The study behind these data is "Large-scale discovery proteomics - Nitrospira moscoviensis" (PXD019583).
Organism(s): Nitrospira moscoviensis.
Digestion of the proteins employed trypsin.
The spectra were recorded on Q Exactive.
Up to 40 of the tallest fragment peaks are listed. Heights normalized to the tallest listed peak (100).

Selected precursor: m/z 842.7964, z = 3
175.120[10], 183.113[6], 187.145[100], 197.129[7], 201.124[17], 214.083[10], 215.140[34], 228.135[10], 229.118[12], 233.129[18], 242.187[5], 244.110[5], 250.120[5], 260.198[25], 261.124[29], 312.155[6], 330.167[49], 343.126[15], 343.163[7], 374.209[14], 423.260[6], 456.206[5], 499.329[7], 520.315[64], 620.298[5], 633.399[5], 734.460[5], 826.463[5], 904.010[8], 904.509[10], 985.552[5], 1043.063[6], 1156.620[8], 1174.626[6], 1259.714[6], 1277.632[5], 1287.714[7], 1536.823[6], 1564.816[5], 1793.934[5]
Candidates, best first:
1) TLDLNYGVTDRFGIQVTLPYLK (fairly confident)
Precursor error: +5.7 ppm
Intensity explained: 79%
Source protein: Transporter (NITMOv2_1616, A0A0K2GAS0)
Position in protein: 97-118
Taxon: Nitrospira moscoviensis
Neutral mass: 2525.367 Da
Peptide ends: one end was not made by the enzyme
Order not fixed by the main ion series: T1-L2, L4-N5, G7-T17, L21-K22
Ion assignments: 187.145 = a2+, 520.315 = y4+, 330.167 = b3+, 215.140 = b2+, 261.124 = internal PY, 260.198 = y2+, 233.129 = internal PY-CO, 201.124 = internal VT, 374.209 = internal LPY, 229.118 = internal LD, 904.509 = y16++ isotope, 228.135 = internal LN, 1156.620 = y20++, 904.010 = y16++, 343.163 = internal DLN, 197.129 = b2-H2O+, 423.260 = y3+, 312.155 = b3-H2O+, 183.113 = internal VT-H2O, 242.187 = y2-H2O+, 633.399 = y5+, 985.552 = y17++